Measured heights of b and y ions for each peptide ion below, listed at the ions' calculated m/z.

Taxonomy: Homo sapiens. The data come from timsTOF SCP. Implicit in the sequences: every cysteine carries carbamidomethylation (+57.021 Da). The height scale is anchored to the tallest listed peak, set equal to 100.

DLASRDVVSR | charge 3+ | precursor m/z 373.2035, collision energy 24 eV
229.12	26	b2
262.15	31	y2
361.22	28	y3
409.73	51	y7 2+
445.25	100	y8 2+
460.29	36	y4
501.79	26	y9 2+
543.29	34	b5
575.31	48	y5

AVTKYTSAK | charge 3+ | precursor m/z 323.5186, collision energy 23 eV
305.18	46	y3
399.72	100	y7 2+
406.23	72	y4
569.29	64	y5
798.44	17	y7

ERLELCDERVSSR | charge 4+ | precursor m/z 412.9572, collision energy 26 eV
286.15	46	b2
302.68	44	y5 2+
367.20	100	y6 2+
424.71	44	y7 2+
448.25	25	y4
504.73	82	y8 2+
528.28	8	b4
561.27	27	y9 2+
641.36	18	b5

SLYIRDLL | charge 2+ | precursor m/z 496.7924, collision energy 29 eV
516.31	58	y4
629.40	69	y5
633.37	64	b5
748.40	42	b6
792.46	100	y6
905.55	14	y7

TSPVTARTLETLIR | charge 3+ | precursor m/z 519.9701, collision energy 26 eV
464.27	49	b9 2+
501.31	20	y8 2+
502.33	32	y4
536.83	51	y9 2+
587.35	91	y10 2+
631.38	24	y5
635.85	33	b12 2+
636.89	100	y11 2+
685.41	93	y12 2+
692.40	41	b13 2+
728.93	46	y13 2+

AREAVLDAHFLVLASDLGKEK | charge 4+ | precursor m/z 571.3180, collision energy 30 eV
276.16	44	y2
388.71	68	y7 2+
428.23	41	b4
461.27	37	y4
482.25	63	b9 2+
527.29	49	b5
555.79	100	b10 2+
574.36	72	y5
612.33	39	b11 2+
689.38	17	y6
755.40	36	b7
776.41	11	y7
826.44	52	b8

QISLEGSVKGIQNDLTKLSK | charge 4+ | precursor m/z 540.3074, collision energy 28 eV
234.14	86	y2
347.23	69	y3
459.77	94	y8 2+
475.32	52	y4
500.28	73	b10 2+
523.80	100	y9 2+
576.37	87	y5
628.33	52	b6
672.90	45	y12 2+
677.87	89	b13 2+
689.46	44	y6
722.43	78	y13 2+
794.46	38	y15 2+
804.48	33	y7
858.98	57	y16 2+
999.55	9	b10